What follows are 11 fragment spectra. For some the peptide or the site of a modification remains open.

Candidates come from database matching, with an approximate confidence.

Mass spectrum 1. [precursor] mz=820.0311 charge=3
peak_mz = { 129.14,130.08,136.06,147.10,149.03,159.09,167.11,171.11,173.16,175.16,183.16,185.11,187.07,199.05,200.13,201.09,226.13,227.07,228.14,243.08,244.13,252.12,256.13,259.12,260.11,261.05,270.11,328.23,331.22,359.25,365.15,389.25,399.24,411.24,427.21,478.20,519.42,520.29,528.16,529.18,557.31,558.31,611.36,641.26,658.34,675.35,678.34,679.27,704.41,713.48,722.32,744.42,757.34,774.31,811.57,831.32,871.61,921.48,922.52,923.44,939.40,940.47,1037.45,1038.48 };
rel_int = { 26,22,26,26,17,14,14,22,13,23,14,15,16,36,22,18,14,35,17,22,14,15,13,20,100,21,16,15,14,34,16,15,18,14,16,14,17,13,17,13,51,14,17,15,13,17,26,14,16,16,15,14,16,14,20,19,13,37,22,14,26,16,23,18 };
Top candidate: MQVPTAEEM[Oxidation]SSLTPESS[Phospho]PELAK
Conf.: 80%
Alternatives: MQVPTAEEM[Oxidation]SSLTPES[Phospho]SPELAK (15%)
The doubt is over which residue is modified.
Species: Mus musculus
Fragment ions (best match):
| m/z | ion |
|---|---|
| 260.11 | b2 |
| 557.31 | y5 or b5 |
| 359.25 | b3 |
| 147.10 | y1 |
| 939.40 | y9-98 |
| 129.14 | y1-18 |
| 1037.45 | y9 |
| 243.08 | b2-17 |
| 1038.48 | y9 13C |
| 519.42 | y9^2+ |
| 757.34 | b7 |
| 713.48 | y13^2+ or y7-98 |
| 331.22 | y3 |

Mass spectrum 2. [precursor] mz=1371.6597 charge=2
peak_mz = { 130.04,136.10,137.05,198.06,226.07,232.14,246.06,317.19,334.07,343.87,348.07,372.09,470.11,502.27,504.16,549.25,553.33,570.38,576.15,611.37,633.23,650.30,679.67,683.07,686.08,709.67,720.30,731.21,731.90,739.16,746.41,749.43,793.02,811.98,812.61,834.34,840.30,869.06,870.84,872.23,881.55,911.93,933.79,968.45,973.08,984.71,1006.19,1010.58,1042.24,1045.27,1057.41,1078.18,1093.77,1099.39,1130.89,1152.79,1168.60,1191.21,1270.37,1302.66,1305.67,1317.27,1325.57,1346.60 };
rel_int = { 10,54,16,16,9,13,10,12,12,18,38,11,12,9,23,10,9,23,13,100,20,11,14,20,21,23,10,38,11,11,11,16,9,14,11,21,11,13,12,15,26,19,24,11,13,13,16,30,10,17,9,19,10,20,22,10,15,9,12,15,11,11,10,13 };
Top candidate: unidentified

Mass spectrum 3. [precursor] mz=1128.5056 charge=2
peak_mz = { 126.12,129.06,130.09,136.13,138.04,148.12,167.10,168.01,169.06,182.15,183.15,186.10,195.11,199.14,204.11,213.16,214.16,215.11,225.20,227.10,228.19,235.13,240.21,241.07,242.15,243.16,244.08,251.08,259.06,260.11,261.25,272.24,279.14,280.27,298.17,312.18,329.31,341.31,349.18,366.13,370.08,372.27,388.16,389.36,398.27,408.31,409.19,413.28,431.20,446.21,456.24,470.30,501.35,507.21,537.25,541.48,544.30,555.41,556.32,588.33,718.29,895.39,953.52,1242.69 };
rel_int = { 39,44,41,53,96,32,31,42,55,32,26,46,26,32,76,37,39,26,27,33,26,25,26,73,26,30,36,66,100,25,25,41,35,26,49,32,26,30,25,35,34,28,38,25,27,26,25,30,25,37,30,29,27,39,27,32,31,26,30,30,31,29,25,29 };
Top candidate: no reliable match

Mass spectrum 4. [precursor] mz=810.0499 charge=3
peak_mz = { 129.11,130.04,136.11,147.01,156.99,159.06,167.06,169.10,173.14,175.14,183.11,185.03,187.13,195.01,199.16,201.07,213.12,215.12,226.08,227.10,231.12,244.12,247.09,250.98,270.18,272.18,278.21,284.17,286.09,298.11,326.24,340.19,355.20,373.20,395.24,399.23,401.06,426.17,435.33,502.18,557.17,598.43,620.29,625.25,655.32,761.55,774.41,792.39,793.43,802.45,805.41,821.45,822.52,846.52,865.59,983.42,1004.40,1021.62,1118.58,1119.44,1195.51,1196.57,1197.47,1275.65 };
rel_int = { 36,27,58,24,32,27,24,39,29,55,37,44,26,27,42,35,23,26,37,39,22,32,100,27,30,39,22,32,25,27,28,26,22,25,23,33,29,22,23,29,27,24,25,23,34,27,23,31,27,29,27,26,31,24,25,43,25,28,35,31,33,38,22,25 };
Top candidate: no reliable match

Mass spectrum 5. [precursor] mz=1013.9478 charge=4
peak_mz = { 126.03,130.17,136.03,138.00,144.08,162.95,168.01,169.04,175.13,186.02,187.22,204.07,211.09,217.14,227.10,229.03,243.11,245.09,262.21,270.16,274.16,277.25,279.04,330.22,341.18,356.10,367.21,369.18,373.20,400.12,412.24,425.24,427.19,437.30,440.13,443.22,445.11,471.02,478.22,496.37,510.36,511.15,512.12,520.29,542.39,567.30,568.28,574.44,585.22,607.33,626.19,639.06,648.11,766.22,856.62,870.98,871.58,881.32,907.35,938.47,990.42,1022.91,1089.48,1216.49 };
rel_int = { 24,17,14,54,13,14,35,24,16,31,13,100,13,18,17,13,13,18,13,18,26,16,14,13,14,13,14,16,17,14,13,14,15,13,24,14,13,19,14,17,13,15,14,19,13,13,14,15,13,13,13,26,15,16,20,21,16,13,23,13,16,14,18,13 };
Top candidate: no peptide assigned

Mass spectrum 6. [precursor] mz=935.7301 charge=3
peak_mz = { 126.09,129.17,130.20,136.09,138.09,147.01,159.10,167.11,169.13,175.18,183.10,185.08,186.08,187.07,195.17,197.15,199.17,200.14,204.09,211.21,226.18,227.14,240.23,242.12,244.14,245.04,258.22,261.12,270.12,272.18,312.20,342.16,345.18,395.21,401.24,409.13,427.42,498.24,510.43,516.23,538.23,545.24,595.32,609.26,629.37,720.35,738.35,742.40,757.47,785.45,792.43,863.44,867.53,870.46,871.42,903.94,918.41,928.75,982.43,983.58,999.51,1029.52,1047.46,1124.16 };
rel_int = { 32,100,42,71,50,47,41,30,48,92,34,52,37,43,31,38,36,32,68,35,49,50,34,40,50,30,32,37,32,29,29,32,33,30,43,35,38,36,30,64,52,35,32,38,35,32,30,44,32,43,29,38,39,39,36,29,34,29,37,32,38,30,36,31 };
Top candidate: none found

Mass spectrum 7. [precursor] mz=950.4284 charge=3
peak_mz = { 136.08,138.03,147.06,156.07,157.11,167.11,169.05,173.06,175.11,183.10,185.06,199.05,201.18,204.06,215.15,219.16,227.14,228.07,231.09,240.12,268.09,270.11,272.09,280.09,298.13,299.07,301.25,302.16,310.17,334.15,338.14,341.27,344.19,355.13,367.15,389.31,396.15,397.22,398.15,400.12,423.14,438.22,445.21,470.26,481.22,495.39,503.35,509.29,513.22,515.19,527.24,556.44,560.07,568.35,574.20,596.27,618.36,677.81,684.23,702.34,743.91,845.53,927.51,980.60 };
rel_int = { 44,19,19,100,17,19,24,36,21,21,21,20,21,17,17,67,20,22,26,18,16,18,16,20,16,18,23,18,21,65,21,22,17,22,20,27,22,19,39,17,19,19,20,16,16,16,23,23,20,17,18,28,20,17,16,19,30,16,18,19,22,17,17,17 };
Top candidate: no confident match

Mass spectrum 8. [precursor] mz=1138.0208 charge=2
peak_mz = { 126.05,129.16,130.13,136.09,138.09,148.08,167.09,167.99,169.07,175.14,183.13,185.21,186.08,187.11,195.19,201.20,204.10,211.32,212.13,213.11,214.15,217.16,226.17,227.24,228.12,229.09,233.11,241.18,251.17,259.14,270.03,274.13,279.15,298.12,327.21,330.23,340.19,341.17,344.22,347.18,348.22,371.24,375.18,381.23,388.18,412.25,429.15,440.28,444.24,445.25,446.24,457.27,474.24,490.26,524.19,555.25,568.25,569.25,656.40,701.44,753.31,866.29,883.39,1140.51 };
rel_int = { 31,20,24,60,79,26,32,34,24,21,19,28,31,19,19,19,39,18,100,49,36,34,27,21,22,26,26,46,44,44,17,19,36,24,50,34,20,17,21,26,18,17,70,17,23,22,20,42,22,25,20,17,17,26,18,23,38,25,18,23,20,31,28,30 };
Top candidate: unknown

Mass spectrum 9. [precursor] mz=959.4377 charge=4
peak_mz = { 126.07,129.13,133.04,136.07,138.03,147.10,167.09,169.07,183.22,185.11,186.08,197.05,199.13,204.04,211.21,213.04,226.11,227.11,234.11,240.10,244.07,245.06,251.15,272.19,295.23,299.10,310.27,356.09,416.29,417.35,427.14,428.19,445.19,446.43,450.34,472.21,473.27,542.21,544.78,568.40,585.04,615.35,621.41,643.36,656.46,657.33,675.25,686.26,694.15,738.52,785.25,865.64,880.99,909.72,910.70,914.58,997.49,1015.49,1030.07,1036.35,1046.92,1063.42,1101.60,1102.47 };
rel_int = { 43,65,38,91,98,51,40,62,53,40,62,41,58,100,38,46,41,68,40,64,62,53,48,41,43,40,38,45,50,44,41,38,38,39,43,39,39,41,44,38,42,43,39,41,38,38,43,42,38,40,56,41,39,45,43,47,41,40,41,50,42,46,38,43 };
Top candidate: none found

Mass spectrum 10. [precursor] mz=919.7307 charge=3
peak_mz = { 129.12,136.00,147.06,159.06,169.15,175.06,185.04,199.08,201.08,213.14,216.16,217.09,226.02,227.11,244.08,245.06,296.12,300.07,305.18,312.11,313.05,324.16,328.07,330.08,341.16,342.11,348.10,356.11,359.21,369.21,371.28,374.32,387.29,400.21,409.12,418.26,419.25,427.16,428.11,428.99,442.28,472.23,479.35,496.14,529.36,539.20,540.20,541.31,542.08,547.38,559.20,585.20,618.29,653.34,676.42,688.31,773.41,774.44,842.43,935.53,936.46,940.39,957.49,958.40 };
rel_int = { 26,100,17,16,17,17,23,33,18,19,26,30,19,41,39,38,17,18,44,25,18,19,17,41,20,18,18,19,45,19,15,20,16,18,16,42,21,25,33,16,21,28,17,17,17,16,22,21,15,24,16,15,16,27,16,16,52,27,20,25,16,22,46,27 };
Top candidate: NEDLAELLNGM[Oxidation]DEELDS[Phospho]PEELGTK
Conf.: 99%
Mass error: +2.9 ppm | Species: Mus musculus
Fragment ions:
| m/z | ion |
|---|---|
| 773.41 | y7 |
| 957.49 | y9-98 |
| 359.21 | b3 |
| 305.18 | y3 |
| 418.26 | y4 |
| 227.11 | b2-17 |
| 244.08 | b2 |
| 472.23 | b4 |
| 958.40 | y9-98 13C |
| 774.44 | y7 13C |
| 129.12 | y1-18 |
| 216.16 | a2 |
| 547.38 | y5 |
| 940.39 | y8 |
| 842.43 | y8-98 |
| 341.16 | b3-18 |
| 400.21 | y4-18 |
| 147.06 | y1 |
| 676.42 | y6 |
| 387.29 | y7^2+ |

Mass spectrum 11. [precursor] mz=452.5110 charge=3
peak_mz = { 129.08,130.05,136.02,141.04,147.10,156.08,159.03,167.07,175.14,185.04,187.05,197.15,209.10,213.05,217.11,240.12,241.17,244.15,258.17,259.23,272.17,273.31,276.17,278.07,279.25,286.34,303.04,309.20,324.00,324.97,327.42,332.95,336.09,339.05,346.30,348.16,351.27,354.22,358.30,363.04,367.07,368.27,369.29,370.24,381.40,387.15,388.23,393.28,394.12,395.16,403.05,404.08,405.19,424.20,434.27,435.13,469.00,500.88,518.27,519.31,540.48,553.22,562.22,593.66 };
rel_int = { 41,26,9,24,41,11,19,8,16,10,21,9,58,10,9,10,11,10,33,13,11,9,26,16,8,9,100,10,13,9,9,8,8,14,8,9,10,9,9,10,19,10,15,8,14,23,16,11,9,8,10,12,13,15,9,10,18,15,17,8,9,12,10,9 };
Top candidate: ADAHS[Phospho]M[Oxidation]ELEEK
Conf.: 99%
Mass error: -0.0 ppm | Species: Mus musculus
Fragment ions:
| m/z | ion |
|---|---|
| 147.10 | y1 |
| 129.08 | y1-18 |
| 258.17 | b3 |
| 276.17 | y2 |
| 387.15 | y3-18 |
| 187.05 | b2 |
| 159.03 | a2 |
| 518.27 | y4 |
| 405.19 | y3 |
| 240.12 | b3-18 |
| 562.22 | b5 |

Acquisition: Species: Mus musculus. Spectra were acquired on Orbitrap Fusion Lumos. MS2 resolution: low (0.5 m/z tolerance).